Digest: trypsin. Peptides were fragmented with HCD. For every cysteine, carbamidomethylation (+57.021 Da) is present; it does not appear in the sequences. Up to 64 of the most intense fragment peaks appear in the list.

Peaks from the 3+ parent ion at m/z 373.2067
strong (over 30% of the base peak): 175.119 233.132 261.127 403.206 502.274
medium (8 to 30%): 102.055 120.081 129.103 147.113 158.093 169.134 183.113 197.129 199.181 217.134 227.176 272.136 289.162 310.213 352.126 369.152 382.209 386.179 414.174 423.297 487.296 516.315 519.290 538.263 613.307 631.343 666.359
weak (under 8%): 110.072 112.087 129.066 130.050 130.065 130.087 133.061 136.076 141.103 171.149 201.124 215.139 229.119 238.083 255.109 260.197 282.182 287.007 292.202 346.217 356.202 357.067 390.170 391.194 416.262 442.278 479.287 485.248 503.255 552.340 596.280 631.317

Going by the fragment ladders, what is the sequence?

Precursor at m/z 373.2067 and 3+, hence neutral mass 1116.598 Da.

Series: y; read from: C-terminus; start: water plus a proton (19.018):
y1 175.119: +156.101 = R
y2 289.162: +114.043 = N
y3 403.206: +114.044 = N
y4 502.274: +99.068 = V
y5 631.317: +129.043 = E
Step from the final y ion to the whole peptide (MH+): 486.29 = an unassigned stretch

b ladder, starting at 1.007 for a proton, read from the N-terminus:
b2 261.127: +260.120 = possibly L/I + M(+15.99), or P + Y
b4 487.296: +226.169 = maybe L/I + L/I

Partial sequence: [gap 260.120][gap 226.169]EVNNR.

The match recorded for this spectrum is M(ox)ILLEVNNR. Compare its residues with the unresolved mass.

260.120 Da is M(ox)I, whose residues add up to 260.119.
226.169 Da is LL, whose residues add up to 226.168.
Its calculated mass is 1116.596 Da, and the precursor gives 1116.598.

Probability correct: 99%
Marked peaks: y1 = 175.119, y2 = 289.162, y3 = 403.206, y4 = 502.274, y5 = 631.317, b2 = 261.127, b4 = 487.296, y1-NH3 = 158.093, y2-NH3 = 272.136, y3-NH3 = 386.179, y4-NH3 = 485.248, y5-H2O = 613.307, b2-CH4SO = 197.129, b3-CH4SO = 310.213, b3-H2O = 356.202, b4-CH4SO = 423.297, b5-CH4SO = 552.340, a2 = 233.132, a3 = 346.217, IL-CO internal = 199.181, EV-CO internal = 201.124, IL internal = 227.176, EV internal = 229.119, immonium E = 102.055, immonium R-NH3 = 112.087